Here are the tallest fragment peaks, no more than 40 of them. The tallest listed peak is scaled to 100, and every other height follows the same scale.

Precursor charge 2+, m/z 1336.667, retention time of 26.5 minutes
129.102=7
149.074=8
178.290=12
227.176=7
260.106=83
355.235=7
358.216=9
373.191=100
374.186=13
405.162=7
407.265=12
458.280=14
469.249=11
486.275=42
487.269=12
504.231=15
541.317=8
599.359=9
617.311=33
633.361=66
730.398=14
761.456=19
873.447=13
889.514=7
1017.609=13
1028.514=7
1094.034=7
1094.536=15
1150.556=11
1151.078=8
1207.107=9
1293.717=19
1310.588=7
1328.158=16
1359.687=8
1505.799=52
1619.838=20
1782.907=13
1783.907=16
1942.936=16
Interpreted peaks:
ion	m/z
b3	373.19
b2	260.11
y5	633.36
y12	1505.80
b4	486.28
b5	617.31
y13	1619.84
y10	1293.72
y6	761.46
precursor-NH3^2	1328.16
y14 13C	1783.91
y15	1942.94
y17^2 13C	1094.54
a4	458.28
b6	730.40
y14	1782.91
y8	1017.61
y3	407.27
b4-NH3	469.25
LIM internal	358.22
y17^2	1094.03
y7	889.51
MLC(cam) internal	405.16
y16^2	1028.51
QLI internal	355.24
y1-H2O	129.10
LI internal	227.18
Assignment: MQLIMLC(cam)YNPDFEKQKPEFLK 99%
PTMs: carbamidomethylation on C7
Molecular formula: C122H190N28O33S3
Calculated monoisotopic mass: 2671.3212 Da
Organism: Mus musculus
Order not shown by the fragments: M1-Q2, P10-D11, F12-E13, P17-E18, F19-K21

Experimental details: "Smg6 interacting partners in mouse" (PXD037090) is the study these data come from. Source organism: Mus musculus. Sample conditions: material: chromatoid body from testis; genotype: control (Smg6 floxed, Ngn3-Cre negative); extract: DDX4 immunoprecipitation (chromatoid body isolation). The enzyme used for digestion was trypsin. Acquisition details: instrument LTQ Orbitrap Elite, fragmentation HCD.